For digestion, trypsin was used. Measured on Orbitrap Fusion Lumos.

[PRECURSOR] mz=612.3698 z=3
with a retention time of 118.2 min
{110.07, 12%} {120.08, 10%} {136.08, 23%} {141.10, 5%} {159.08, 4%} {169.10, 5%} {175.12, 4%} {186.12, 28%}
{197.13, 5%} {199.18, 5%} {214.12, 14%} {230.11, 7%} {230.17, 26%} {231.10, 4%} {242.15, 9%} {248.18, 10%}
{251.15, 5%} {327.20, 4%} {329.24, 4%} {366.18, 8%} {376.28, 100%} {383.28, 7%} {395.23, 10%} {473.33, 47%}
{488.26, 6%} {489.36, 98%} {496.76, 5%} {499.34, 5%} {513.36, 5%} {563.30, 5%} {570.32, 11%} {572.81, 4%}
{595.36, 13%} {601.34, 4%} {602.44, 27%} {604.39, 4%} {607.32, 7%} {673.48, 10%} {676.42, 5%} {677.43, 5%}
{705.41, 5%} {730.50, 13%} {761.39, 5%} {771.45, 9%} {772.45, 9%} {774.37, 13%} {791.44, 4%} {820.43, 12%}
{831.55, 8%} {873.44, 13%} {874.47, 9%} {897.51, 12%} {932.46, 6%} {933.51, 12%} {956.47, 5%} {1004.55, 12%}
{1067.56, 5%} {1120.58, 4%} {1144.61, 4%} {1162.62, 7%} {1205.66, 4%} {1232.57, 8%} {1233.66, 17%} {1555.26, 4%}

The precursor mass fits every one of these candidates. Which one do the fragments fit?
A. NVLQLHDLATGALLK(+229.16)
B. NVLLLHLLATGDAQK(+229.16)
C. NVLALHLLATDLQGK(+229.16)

Selected: A, NVLQLHDLATGALLK(+229.16).

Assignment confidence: almost certain, 99%
Matched peaks: imm H at 110.07 | int. TG at 159.08 | a2+ at 186.12 | b2+ at 214.12 | int. ATG at 230.11 | tag ion at 230.17 | int. LQ at 242.15 | int. LH at 251.15 | b3+ at 327.20 | int. LHD at 366.18 | y1+ at 376.28 | y2+ at 489.36 | b11-H2O++ at 572.81 | y3+ at 602.44 | y4+ at 673.48 | b6+ at 705.41 | y5+ at 730.50 | b7+ at 820.43 | y6+ at 831.55 | b8+ at 933.51 | b9+ at 1004.55 | b11-H2O+ at 1144.61 | b11+ at 1162.62 | a12+ at 1205.66 | b12+ at 1233.66